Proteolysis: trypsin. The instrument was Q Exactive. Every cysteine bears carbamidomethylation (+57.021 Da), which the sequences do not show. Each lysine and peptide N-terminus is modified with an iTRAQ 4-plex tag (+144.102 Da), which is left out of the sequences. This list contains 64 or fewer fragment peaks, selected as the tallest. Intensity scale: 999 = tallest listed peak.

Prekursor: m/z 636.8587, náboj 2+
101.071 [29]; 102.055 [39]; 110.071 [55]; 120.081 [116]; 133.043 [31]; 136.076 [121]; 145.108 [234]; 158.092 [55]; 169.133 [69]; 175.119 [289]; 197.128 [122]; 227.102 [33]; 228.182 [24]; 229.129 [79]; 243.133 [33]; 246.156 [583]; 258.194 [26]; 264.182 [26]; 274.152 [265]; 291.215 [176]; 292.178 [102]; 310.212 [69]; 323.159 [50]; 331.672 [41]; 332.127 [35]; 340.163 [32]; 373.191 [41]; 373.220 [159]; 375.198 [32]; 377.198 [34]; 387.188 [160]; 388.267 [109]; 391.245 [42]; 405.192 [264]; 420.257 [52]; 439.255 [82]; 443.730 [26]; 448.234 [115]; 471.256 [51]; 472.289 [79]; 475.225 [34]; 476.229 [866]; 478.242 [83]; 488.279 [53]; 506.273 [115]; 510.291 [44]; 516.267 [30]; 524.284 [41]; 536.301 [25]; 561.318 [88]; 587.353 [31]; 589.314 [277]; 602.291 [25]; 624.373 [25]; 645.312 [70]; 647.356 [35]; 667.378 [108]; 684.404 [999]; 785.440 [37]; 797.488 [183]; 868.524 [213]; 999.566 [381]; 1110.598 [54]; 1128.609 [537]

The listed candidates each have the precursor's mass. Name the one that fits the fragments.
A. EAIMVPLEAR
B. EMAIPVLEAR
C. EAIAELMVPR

Candidate B. The b and y ion matches total 9 for A, 14 for B and 3 for C.

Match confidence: firm
Matched peaks: 102.055: imm. E, 145.108: intact tag, 158.092: y1-NH3, 169.133: internal PV-CO, 175.119: y1, 197.128: internal PV, 229.129: y2-NH3, 243.133: internal LE, 246.156: y2, 274.152: b1, 310.212: internal IPV, 375.198: y3, 377.198: a2, 405.192: b2, 439.255: internal PVLE, 448.234: a3, 471.256: y4-NH3, 476.229: b3, 488.279: y4, 510.291: internal PVLEA, 561.318: a4, 587.353: y5, 589.314: b4, 667.378: y6-NH3, 684.404: y6, 785.440: b6, 797.488: y7, 868.524: y8, 999.566: y9